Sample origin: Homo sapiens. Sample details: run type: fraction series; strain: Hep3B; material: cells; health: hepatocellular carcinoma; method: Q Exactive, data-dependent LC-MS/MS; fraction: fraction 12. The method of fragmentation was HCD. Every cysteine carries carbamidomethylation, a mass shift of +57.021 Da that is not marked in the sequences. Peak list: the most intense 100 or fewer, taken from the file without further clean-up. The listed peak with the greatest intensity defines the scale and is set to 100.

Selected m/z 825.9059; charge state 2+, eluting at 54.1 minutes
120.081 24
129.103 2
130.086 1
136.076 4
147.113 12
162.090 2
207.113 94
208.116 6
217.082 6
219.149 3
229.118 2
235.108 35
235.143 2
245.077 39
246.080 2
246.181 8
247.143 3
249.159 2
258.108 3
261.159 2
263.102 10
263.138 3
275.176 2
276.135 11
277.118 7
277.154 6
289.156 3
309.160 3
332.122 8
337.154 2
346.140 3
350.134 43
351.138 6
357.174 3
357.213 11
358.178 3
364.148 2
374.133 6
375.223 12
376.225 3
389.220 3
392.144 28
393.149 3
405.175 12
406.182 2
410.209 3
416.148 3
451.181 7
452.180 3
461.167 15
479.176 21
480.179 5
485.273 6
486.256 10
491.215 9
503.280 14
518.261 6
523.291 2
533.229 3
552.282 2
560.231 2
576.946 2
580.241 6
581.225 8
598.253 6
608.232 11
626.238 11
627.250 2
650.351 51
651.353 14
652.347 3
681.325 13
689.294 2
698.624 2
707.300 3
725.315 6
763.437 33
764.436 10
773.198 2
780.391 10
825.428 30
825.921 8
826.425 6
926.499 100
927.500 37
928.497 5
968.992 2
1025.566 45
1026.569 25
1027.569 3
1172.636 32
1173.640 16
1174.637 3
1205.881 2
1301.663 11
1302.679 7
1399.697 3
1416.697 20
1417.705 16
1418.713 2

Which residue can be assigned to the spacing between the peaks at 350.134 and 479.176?
The interval measures 129.042 and matches glutamate (E), residue mass 129.043.

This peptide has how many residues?
13 amino acid residues.

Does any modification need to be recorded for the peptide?
No, none.

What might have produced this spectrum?
SFDEFVYIFQEVK (prob. 99%)

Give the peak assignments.
120.081 imm F, 129.103 y1-H2O, 130.086 y1-NH3, 136.076 imm Y, 147.113 y1, 207.113 a2, 208.116 a2 iso1, 217.082 int(DE-CO), 219.149 int(FV-CO), 229.118 int(EV), 235.108 b2, 235.143 int(VY-CO), 245.077 int(DE), 246.080 int(DE) iso1, 246.181 y2, 247.143 int(FV), 249.159 int(YI-CO), 258.108 int(QE), 261.159 int(IF), 263.102 int(FD), 263.138 int(VY), 276.135 int(FQ), 277.118 int(EF), 277.154 int(YI), 332.122 b3-H2O, 350.134 b3, 351.138 b3 iso1, 357.174 int(QEV), 357.213 y3-H2O, 374.133 int(FDE-H2O), 375.223 y3, 376.225 int(VYI), 389.220 int(IFQ), 392.144 int(FDE), 393.149 int(FDE) iso1, 405.175 int(FQE), 406.182 int(FQE) iso1, 410.209 int(FVY), 451.181 a4, 452.180 a4 iso1, 461.167 b4-H2O, 479.176 b4, 480.179 b4 iso1, 485.273 y4-H2O, 486.256 y4-NH3, 491.215 int(DEFV), 503.280 y4, 518.261 int(IFQE), 523.291 int(FVYI), 552.282 int(YIFQ), 608.232 b5-H2O, 650.351 y5, 651.353 y5 iso1, 707.300 b6-H2O, 725.315 b6, 763.437 y6, 764.436 y6 iso1, 926.499 y7, 927.500 y7 iso1, 928.497 y7 iso2, 1025.566 y8, 1026.569 y8 iso1, 1027.569 y8 iso2, 1172.636 y9, 1173.640 y9 iso1, 1174.637 y9 iso2, 1416.697 y11, 1417.705 y11 iso1, 1418.713 y11 iso2

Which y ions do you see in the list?
y1, y2, y3, y4, y5, y6, y7, y8, y9 and y11.

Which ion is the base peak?
m/z: 926.499 | Ion: y7 | Description: the last 7 residues (YIFQEVK), charge 1+

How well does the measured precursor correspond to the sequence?
The m/z should be 825.9061 in theory, so the error is -0.3 ppm.